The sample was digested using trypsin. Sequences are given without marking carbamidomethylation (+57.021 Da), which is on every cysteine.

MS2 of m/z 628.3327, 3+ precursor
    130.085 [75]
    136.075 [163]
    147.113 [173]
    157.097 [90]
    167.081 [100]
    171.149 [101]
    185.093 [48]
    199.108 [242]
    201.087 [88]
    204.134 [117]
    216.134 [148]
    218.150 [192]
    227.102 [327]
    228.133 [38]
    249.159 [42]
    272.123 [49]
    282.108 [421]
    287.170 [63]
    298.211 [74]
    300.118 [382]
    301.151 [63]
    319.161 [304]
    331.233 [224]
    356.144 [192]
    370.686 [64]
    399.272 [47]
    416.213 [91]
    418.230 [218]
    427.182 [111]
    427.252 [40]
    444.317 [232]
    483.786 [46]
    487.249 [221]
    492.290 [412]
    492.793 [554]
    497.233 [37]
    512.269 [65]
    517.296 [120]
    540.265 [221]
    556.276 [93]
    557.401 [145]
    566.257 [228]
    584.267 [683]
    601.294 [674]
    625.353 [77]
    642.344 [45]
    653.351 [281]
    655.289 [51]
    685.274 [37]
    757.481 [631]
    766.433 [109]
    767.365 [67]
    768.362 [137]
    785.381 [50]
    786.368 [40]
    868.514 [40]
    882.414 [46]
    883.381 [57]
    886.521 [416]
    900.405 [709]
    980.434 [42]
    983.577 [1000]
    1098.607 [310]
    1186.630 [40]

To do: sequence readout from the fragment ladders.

The uncharged mass of the precursor at m/z 628.3327 (3+) is 1881.976 Da.

y-ion ladder, read starting at the C-terminus, from H2O plus a proton (19.018):
y1 147.113: +128.095 = K
y2 218.150: +71.037 = A
y3 331.233: +113.083 = L/I
y4 444.317: +113.084 = L/I
y5 557.401: +113.084 = L/I
y7 757.481: +200.080 = a gap consistent with A + E
y8 886.521: +129.040 = E
y9 983.577: +97.056 = P
y10 1098.607: +115.030 = D
Gap from the last y ion to MH+: 784.38 = an unresolved gap

b ions in order from the N-terminus, measured from a proton (1.007):
b2 216.134: +215.127 = a gap consistent with K + S
b3 287.170: +71.036 = A
b4 416.213: +129.043 = E
b5 487.249: +71.036 = A
b6 601.294: +114.045 = N
b8 785.381: +184.087 = a gap consistent with P + S
b9 900.405: +115.024 = D

Partial sequence: [215.127 Da]AEAN[184.087 Da]DPE[200.080 Da]LLLAK. L = Leu or Ile.

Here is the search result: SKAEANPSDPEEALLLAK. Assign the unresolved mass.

215.127 = SK (calculated 215.127)
184.087 = PS (calculated 184.085)
200.080 = EA (calculated 200.080)
Peptide mass: 1881.968 Da (calculated).

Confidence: almost certain, 99%
Marked peaks: 130.09 is y1-NH3 | 147.11 is y1 | 157.10 is int. PS-CO | 167.08 is int. PS-H2O | 185.09 is int. PS | 199.11 is b2-NH3 | 201.09 is int. AE | 216.13 is b2 | 218.15 is y2 | 227.10 is int. PE | 272.12 is int. AEA | 282.11 is int. PSD-H2O | 287.17 is b3 | 298.21 is int. ALL | 300.12 is int. PSD | 301.15 is b6^2 | 331.23 is y3 | 356.14 is int. PEE | 416.21 is b4 | 427.18 is int. PEEA | 427.25 is int. EALL | 444.32 is y4 | 487.25 is b5 | 492.29 is y9^2 | 540.27 is int. PEEAL | 557.40 is y5 | 584.27 is b6-NH3 | 601.29 is b6 | 653.35 is int. PEEALL | 757.48 is y7 | 767.37 is b8-H2O | 785.38 is b8 | 868.51 is y8-H2O | 883.38 is b9-NH3 | 886.52 is y8 | 900.41 is b9 | 980.43 is b10-NH3 | 983.58 is y9 | 1098.61 is y10